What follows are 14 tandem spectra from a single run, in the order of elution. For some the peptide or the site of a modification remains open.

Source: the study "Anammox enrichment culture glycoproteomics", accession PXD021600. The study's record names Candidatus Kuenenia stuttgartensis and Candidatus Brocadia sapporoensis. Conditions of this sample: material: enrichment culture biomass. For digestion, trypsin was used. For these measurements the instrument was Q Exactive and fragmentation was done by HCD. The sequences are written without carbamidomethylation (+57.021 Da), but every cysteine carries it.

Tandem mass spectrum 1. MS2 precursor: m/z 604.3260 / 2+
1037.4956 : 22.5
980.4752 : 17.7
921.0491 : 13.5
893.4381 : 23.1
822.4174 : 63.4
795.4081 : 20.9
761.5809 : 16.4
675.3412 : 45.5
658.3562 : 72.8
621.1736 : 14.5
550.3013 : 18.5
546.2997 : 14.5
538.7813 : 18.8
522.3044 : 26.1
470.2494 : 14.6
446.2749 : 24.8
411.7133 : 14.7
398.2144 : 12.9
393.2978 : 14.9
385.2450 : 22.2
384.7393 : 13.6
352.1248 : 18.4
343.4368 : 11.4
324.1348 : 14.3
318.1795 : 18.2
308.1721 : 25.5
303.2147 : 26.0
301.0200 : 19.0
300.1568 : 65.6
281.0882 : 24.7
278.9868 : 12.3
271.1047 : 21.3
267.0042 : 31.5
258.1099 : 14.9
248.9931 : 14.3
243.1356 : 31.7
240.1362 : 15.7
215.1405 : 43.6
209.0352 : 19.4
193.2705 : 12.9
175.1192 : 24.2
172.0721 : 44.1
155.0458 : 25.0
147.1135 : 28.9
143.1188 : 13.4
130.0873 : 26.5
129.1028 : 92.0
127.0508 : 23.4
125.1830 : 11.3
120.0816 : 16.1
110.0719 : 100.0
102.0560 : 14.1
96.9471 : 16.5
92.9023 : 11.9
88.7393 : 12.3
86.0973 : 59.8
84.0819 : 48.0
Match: LEGIHPDKGNK 0.99
Theoretical neutral mass: 1206.6357 Da
Error: +1.5 ppm
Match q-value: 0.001
Peak labels: 84.08 = imm. K-NH3, 86.10 = imm. L/I, 102.06 = imm. E, 110.07 = imm. H, 129.10 = y1-H2O, 130.09 = y1-NH3, 147.11 = y1, 215.14 = a2, 243.14 = b2, 300.16 = b3, 308.17 = int(GIH), 318.18 = y3, 398.21 = y7++, 446.27 = y4, 522.30 = a5, 538.78 = y10-H2O++, 550.30 = b5, 658.36 = y6, 795.41 = y7

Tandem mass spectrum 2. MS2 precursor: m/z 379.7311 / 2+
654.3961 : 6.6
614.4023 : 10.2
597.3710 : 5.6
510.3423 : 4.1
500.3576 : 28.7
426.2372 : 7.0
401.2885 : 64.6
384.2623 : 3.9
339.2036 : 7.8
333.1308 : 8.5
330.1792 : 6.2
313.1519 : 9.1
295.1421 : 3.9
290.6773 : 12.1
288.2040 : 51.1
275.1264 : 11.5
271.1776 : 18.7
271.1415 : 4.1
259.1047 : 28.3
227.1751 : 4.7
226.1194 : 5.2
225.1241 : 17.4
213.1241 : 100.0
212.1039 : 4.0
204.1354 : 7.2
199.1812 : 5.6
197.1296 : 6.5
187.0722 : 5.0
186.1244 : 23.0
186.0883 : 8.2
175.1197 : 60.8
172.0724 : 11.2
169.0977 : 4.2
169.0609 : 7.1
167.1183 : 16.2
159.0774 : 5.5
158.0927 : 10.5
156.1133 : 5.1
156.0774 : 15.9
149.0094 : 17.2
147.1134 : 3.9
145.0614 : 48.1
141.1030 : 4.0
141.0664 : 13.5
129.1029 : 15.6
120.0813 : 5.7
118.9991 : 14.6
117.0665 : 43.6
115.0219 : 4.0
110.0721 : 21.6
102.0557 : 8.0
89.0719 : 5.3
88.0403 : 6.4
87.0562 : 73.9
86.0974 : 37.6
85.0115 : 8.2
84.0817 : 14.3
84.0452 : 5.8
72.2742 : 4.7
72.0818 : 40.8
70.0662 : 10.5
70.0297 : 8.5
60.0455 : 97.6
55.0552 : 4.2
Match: SGNVILR 0.98
Theoretical neutral mass: 757.4446 Da
Error: +4.0 ppm
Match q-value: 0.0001
Peak labels: 60.05 = a1, 72.08 = imm. V, 86.10 = imm. L/I, 87.06 = imm. N, 117.07 = a2, 145.06 = b2, 158.09 = y1-NH3, 172.07 = int(GN), 175.12 = y1, 199.18 = int(IL-CO), 227.18 = int(IL), 259.10 = b3, 271.14 = int(GNV), 271.18 = y2-NH3, 288.20 = y2, 384.26 = y3-NH3, 401.29 = y3, 500.36 = y4, 597.37 = y5-NH3, 614.40 = y5, 654.40 = y6-NH3

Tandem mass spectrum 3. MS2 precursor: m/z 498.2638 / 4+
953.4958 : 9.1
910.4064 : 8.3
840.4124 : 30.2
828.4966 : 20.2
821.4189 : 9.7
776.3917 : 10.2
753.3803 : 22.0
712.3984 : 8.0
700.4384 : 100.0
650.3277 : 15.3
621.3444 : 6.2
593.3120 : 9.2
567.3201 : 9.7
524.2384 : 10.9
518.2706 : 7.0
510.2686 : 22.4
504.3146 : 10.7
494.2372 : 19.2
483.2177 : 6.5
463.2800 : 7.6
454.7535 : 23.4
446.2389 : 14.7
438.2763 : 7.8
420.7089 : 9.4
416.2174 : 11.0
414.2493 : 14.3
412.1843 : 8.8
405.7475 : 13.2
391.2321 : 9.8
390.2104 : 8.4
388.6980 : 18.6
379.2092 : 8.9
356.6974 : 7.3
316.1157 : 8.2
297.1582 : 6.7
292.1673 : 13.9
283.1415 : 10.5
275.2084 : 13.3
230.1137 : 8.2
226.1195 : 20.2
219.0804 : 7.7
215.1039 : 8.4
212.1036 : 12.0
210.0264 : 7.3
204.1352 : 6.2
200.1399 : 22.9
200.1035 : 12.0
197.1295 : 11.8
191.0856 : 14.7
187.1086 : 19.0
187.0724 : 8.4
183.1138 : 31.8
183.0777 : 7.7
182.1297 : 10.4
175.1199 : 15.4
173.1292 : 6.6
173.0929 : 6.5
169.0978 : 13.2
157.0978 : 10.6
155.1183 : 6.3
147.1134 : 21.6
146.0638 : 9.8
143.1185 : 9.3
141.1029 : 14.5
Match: QVAKPNAEAQLSGEEYKK 0.90
Theoretical neutral mass: 1989.0167 Da
Error: +4.7 ppm
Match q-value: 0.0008
Peak labels: 147.11 = y1, 200.14 = a2, 275.21 = y2, 283.14 = int(PNA), 316.12 = int(GEE), 412.18 = int(PNAE), 420.71 = y7++, 438.28 = y3, 446.24 = b9-H2O++, 483.22 = int(PNAEA), 510.27 = b10-H2O++, 567.32 = y4, 753.38 = y6, 821.42 = b8-NH3, 840.41 = y7, 953.50 = y8

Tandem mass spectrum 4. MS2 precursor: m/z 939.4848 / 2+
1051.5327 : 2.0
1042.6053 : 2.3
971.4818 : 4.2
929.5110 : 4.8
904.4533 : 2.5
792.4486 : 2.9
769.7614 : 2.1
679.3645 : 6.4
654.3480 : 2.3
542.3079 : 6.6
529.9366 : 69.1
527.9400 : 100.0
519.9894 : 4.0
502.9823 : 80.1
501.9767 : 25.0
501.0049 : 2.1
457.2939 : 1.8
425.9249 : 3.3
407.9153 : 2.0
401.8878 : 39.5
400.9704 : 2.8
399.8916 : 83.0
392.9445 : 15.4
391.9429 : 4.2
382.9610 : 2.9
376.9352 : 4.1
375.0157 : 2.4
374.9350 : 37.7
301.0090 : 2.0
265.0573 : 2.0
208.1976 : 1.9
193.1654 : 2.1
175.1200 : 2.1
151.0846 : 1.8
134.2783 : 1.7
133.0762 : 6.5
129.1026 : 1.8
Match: MPGVGEHQIHIHPQAAR 0.90
Theoretical neutral mass: 1876.9479 Da
Error: +3.8 ppm
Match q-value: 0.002
Peak labels: 175.12 = y1, 542.31 = y5, 654.35 = y11++, 679.36 = y6, 792.45 = y7, 929.51 = y8, 1042.61 = y9

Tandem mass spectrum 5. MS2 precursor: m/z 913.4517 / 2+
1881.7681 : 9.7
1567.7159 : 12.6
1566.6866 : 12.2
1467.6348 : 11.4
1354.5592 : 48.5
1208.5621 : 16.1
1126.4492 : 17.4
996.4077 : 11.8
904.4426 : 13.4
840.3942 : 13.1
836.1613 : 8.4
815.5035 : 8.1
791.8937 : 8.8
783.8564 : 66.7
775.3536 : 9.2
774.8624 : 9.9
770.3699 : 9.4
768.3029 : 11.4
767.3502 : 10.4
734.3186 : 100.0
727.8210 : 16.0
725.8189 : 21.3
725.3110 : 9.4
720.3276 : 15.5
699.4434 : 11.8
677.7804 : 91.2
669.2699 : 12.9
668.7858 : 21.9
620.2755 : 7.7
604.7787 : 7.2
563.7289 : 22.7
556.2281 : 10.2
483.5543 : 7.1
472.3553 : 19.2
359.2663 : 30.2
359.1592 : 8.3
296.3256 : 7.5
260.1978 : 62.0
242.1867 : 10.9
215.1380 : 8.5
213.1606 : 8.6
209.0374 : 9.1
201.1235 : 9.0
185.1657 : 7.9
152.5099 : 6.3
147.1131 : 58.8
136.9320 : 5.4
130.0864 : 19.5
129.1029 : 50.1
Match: KDDHRDEDDIDLVIK 0.99
Theoretical neutral mass: 1824.8854 Da
Error: +1.9 ppm
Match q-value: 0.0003
Peak labels: 129.10 = y1-H2O, 130.09 = y1-NH3, 147.11 = y1, 185.17 = int(LV-CO), 213.16 = int(LV), 242.19 = y2-H2O, 260.20 = y2, 359.16 = b3, 359.27 = y3, 472.36 = y4, 563.73 = b9++, 620.28 = b10++, 668.79 = b11-H2O++, 669.27 = b11-NH3++, 677.78 = b11++, 725.31 = b12-H2O++, 725.82 = b12-NH3++, 734.32 = b12++, 767.35 = b6, 774.86 = b13-H2O++, 775.35 = b13-NH3++, 783.86 = b13++, 791.89 = y13++, 815.50 = y7, 840.39 = b14++, 904.44 = parent-H2O++, 1126.45 = b9, 1354.56 = b11, 1467.63 = b12, 1566.69 = b13

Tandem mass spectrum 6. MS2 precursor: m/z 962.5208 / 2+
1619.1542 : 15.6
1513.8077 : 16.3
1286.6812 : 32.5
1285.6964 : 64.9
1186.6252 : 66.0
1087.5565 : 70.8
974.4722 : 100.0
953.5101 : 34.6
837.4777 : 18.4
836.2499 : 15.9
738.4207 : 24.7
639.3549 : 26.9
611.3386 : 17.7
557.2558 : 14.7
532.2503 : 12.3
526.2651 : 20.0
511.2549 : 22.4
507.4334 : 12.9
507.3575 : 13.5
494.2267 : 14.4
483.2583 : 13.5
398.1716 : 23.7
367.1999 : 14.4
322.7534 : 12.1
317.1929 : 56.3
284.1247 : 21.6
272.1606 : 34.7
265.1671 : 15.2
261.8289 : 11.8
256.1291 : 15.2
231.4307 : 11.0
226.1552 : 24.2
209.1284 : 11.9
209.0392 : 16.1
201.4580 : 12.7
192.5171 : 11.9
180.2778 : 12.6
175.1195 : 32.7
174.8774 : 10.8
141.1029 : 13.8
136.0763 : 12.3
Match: KPGENIVVIGGGNSAVDAAR 0.90
Theoretical neutral mass: 1923.0174 Da
Error: +5.0 ppm
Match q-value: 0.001
Peak labels: 175.12 = y1, 209.13 = b2-NH3, 226.16 = b2, 265.17 = b3-H2O, 284.12 = int(PGE), 317.19 = y3, 398.17 = int(PGEN), 511.25 = int(PGENI), 526.27 = b5, 639.35 = b6, 738.42 = b7, 837.48 = b8, 953.51 = parent-H2O++, 974.47 = y11, 1087.56 = y12, 1186.63 = y13, 1285.70 = y14

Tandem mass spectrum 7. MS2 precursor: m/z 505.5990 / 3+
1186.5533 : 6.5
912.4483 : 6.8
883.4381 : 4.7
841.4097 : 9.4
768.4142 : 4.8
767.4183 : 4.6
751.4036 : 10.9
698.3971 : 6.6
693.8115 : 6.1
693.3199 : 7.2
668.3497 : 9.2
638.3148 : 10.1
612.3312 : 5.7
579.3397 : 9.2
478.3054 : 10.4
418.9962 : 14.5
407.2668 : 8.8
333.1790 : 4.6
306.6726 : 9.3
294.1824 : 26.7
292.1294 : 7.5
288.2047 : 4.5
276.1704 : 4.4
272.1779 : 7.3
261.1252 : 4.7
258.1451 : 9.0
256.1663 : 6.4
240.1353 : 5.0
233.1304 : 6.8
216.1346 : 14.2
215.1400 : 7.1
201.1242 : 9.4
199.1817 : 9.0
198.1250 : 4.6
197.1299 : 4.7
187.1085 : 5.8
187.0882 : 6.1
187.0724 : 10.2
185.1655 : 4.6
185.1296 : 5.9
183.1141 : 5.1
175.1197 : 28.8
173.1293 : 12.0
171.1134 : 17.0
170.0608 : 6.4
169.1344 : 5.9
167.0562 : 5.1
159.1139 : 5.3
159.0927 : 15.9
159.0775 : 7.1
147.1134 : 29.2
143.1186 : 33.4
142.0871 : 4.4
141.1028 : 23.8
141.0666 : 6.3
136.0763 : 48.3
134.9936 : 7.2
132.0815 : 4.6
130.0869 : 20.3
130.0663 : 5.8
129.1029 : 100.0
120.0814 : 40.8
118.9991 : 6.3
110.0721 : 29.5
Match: ISKTEEEGYALFK 0.99
Theoretical neutral mass: 1513.7664 Da
Error: +5.8 ppm
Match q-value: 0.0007
Peak labels: 120.08 = imm. F, 129.10 = y1-H2O, 130.09 = y1-NH3, 136.08 = imm. Y, 147.11 = y1, 173.13 = a2, 183.11 = b2-H2O, 201.12 = b2, 276.17 = y2-H2O, 292.13 = int(GYA), 294.18 = y2, 407.27 = y3, 478.31 = y4

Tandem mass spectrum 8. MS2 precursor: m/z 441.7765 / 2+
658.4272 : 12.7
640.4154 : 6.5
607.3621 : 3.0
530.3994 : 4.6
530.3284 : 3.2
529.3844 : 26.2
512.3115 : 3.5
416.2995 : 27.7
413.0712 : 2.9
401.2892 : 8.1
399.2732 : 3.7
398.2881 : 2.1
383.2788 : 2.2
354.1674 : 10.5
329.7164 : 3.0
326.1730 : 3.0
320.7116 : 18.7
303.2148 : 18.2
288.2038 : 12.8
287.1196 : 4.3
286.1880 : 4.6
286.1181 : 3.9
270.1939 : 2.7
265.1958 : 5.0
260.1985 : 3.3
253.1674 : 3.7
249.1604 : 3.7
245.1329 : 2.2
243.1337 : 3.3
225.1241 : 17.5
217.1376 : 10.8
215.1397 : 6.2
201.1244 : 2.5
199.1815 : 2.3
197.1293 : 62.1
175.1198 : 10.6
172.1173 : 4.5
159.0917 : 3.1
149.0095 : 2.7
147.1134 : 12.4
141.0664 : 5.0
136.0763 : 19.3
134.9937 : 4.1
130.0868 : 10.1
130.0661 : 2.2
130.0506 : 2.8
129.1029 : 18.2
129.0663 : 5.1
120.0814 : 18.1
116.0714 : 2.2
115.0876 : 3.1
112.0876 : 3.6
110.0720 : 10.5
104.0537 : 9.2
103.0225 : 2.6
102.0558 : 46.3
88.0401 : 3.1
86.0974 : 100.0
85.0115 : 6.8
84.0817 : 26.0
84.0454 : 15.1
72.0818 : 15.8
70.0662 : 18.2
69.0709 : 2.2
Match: (pyro)-QLELLRK 0.95
Theoretical neutral mass: 881.5335 Da
Error: +5.7 ppm
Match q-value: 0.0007
Peak labels: 84.05 = a1, 84.08 = imm. K-NH3, 86.10 = imm. L/I, 102.06 = imm. E, 112.09 = imm. R-NH3, 129.10 = y1-H2O, 130.09 = y1-NH3, 147.11 = y1, 197.13 = a2, 215.14 = int(LE-CO), 225.12 = b2, 243.13 = int(LE), 265.20 = y4++, 270.19 = int(LR), 286.19 = y2-NH3, 303.21 = y2, 320.71 = y5-H2O++, 326.17 = a3, 329.72 = y5++, 354.17 = b3, 383.28 = int(LLR), 398.29 = y3-H2O, 399.27 = y3-NH3, 416.30 = y3, 529.38 = y4, 640.42 = y5-H2O, 658.43 = y5

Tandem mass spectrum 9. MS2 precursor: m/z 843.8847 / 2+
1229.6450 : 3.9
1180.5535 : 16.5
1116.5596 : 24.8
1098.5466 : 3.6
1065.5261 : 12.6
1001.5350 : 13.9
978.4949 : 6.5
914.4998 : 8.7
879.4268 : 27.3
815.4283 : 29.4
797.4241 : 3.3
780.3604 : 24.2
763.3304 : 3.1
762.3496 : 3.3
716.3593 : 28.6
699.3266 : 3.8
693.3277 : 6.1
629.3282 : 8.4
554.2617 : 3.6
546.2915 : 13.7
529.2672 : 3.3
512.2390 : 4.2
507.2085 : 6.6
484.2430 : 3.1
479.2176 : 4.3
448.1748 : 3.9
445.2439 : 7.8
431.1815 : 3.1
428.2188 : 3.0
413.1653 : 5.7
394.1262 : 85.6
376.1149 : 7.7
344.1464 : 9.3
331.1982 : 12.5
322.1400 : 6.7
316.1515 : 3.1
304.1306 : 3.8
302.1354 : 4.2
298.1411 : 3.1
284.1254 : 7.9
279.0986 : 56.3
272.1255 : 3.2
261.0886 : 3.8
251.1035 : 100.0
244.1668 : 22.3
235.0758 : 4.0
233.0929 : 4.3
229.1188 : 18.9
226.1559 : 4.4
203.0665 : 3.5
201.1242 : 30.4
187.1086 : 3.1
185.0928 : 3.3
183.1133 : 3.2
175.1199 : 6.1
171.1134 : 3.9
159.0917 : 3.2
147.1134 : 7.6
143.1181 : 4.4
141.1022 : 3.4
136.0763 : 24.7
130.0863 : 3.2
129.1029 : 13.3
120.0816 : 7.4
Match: DYDIDSVVSM(ox)TNSPK 0.99
Theoretical neutral mass: 1685.7454 Da
Error: +5.6 ppm
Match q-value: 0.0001
Peak labels: 129.10 = y1-H2O, 130.09 = y1-NH3, 136.08 = imm. Y, 147.11 = y1, 185.09 = int(SP), 187.11 = int(SV), 201.12 = int(DI-CO), 203.07 = int(DS), 226.16 = y2-H2O, 229.12 = int(DI), 235.08 = int(SM(ox)), 244.17 = y2, 251.10 = a2, 261.09 = b2-H2O, 279.10 = b2, 284.13 = int(DSV-H2O), 298.14 = int(IDS-H2O), 302.14 = int(DSV), 316.15 = int(IDS), 331.20 = y3, 344.15 = int(DID), 376.11 = b3-H2O, 394.13 = b3, 428.22 = y4-NH3, 431.18 = int(DIDS), 445.24 = y4, 479.22 = a4, 507.21 = b4, 529.27 = y5-NH3, 546.29 = y5, 629.33 = y6-CH4SO, 693.33 = y6, 716.36 = y7-CH4SO, 762.35 = y7-H2O, 763.33 = y7-NH3, 780.36 = y7, 815.43 = y8-CH4SO, 879.43 = y8, 914.50 = y9-CH4SO, 978.49 = y9, 1001.54 = y10-CH4SO, 1065.53 = y10, 1116.56 = y11-CH4SO, 1180.55 = y11, 1229.65 = y12-CH4SO

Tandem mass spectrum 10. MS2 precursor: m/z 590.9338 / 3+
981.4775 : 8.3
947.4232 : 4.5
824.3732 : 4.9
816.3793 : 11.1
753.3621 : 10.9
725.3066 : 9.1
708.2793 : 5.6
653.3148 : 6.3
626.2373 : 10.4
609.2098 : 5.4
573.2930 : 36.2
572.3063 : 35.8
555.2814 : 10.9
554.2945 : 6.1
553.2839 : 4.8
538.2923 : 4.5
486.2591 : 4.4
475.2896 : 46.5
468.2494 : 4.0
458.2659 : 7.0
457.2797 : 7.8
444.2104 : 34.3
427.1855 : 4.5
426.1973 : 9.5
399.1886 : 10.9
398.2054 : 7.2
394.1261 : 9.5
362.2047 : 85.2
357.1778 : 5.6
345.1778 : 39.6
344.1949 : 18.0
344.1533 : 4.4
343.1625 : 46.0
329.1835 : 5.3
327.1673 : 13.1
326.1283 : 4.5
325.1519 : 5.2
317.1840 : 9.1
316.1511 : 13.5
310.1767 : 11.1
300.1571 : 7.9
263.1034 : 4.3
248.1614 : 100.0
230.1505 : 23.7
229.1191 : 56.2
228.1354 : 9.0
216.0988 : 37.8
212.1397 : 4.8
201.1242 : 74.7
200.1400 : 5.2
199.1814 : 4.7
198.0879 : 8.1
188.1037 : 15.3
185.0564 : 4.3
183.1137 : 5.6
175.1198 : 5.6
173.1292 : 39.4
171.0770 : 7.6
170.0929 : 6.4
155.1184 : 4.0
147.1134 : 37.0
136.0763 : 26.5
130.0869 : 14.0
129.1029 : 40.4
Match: DNGMHAVVMYDDLYK 0.90
Theoretical neutral mass: 1769.7753 Da
Error: +2.4 ppm
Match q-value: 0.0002
Peak labels: 129.10 = y1-H2O, 130.09 = y1-NH3, 136.08 = imm. Y, 147.11 = y1, 310.18 = y2, 538.29 = y4, 609.21 = b6-NH3, 626.24 = b6, 653.31 = y5, 708.28 = b7-NH3, 725.31 = b7, 816.38 = y6, 824.37 = b8, 947.42 = y7

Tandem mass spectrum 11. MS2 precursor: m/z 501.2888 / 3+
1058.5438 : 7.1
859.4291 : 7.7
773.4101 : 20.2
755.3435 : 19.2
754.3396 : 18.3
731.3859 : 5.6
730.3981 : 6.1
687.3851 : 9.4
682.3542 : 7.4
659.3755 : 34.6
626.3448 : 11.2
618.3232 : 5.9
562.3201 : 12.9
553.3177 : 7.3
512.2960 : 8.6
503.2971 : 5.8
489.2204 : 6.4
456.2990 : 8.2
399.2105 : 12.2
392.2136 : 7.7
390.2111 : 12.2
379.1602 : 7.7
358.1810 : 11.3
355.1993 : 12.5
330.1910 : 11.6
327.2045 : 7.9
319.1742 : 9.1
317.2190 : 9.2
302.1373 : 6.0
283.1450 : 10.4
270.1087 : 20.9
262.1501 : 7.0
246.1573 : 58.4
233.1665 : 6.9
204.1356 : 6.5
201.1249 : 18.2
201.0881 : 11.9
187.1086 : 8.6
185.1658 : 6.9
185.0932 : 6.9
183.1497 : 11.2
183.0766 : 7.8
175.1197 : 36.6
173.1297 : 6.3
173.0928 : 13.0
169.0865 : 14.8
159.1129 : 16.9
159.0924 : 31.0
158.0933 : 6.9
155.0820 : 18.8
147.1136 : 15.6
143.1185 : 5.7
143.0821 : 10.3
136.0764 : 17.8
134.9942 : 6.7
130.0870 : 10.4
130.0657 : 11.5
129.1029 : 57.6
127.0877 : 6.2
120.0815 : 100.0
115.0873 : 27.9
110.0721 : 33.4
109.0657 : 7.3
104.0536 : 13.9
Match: LKMPIM(ox)IPGLGSTK 0.45; else LKM(ox)PIMIPGLGSTK 0.40
The doubt is over which residue is modified.
Peak labels, assuming the first: 104.05 = imm. M, 129.10 = y1-H2O, 130.09 = y1-NH3, 147.11 = y1, 159.09 = y3-H2O++, 330.19 = y7++, 392.21 = y4, 562.32 = y6, 659.38 = y7, 730.40 = b6
Further peaks fit a co-eluting peptide: EAFPGDIFNIHSR/3 at m/z 501.58, with 175.12 = y1, 201.09 = b2, 262.15 = y2, 399.21 = y3, 512.30 = y4, 773.41 = y6, 1058.54 = y9

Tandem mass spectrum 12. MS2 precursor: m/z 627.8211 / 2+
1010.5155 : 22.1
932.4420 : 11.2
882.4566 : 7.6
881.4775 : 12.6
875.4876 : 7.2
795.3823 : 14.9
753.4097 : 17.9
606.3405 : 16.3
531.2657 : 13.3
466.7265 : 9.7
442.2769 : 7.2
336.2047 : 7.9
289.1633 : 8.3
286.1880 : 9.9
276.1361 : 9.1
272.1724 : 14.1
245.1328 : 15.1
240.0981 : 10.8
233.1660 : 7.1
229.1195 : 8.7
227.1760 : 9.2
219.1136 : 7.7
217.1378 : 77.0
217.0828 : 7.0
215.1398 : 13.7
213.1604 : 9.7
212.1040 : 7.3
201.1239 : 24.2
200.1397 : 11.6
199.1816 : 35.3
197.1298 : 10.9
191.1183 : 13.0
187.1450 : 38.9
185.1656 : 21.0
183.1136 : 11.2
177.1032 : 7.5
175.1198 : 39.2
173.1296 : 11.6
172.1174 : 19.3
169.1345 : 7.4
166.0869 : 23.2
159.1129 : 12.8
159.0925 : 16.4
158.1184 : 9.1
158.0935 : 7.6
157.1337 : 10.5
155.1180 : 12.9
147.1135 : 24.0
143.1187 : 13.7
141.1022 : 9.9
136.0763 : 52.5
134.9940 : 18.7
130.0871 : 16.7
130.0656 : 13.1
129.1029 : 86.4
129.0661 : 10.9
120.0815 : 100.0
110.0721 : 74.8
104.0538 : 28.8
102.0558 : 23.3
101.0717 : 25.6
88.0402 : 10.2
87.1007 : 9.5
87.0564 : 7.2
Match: MIEQFGNIFR 0.99
Theoretical neutral mass: 1253.6227 Da
Error: +4.0 ppm
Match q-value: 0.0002
Peak labels: 87.06 = imm. N, 101.07 = imm. Q, 102.06 = imm. E, 104.05 = imm. M, 120.08 = imm. F, 158.09 = y1-NH3, 175.12 = y1, 217.14 = a2, 245.13 = b2, 606.34 = y5, 753.41 = y6, 881.48 = y7, 1010.52 = y8

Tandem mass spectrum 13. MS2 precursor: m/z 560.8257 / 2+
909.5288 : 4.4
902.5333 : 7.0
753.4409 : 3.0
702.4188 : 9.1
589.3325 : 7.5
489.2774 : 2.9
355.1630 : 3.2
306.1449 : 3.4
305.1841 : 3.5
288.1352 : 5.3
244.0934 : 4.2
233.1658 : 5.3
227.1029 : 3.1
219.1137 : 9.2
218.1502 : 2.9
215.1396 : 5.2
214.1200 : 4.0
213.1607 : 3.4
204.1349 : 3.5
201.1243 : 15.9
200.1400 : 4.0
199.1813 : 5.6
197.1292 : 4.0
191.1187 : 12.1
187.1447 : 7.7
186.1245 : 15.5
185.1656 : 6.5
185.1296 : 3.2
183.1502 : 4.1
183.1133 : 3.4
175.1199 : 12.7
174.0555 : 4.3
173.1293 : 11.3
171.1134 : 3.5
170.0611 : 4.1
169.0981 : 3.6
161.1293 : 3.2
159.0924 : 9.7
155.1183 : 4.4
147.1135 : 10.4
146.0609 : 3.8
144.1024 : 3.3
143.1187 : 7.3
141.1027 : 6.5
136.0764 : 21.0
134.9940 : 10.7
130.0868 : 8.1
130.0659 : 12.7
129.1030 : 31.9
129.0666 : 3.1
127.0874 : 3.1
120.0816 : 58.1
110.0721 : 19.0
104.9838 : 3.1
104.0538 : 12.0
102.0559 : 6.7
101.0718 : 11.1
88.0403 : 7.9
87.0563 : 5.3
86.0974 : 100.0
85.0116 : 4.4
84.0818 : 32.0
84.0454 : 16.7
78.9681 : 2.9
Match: FASILTEALR 0.99
Theoretical neutral mass: 1119.6288 Da
Error: +7.2 ppm
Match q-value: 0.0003
Peak labels: 84.05 = imm. E-H2O, 86.10 = imm. L/I, 102.06 = imm. E, 120.08 = imm. F, 175.12 = y1, 191.12 = a2, 219.11 = b2, 288.14 = b3-H2O, 306.14 = b3, 589.33 = y5, 702.42 = y6, 902.53 = y8

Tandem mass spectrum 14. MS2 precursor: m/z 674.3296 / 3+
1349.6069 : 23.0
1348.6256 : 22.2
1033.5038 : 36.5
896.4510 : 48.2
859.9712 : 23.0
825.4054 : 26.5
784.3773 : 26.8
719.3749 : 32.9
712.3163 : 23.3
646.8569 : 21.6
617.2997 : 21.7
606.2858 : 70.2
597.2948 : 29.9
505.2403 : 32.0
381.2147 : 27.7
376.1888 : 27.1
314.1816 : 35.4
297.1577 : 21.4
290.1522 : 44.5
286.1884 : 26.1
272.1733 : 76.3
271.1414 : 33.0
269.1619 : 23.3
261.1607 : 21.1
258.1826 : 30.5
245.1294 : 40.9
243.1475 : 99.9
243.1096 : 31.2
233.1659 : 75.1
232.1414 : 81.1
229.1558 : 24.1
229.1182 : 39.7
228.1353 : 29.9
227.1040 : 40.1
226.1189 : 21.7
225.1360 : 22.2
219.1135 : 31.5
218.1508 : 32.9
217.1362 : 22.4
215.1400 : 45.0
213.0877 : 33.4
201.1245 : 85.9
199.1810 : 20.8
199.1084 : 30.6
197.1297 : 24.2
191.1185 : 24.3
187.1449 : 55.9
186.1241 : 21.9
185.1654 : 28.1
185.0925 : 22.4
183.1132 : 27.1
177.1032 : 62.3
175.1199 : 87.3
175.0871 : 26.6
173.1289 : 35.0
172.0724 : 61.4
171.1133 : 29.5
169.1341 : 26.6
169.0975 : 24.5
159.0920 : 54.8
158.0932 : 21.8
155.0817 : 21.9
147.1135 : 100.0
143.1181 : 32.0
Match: GGGVAAFIDAEHALDSEYAK 0.99
Theoretical neutral mass: 2019.9538 Da
Error: +6.5 ppm
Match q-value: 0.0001
Peak labels: 147.11 = y1, 172.07 = b3, 201.12 = y2-NH3, 218.15 = y2, 228.14 = int(GVA), 243.15 = a4, 271.14 = b4, 290.15 = int(AAF), 376.19 = int(FID), 381.21 = y3, 597.29 = y5, 617.30 = y11++, 712.32 = y6, 825.41 = y7, 896.45 = y8, 1033.50 = y9, 1348.63 = y12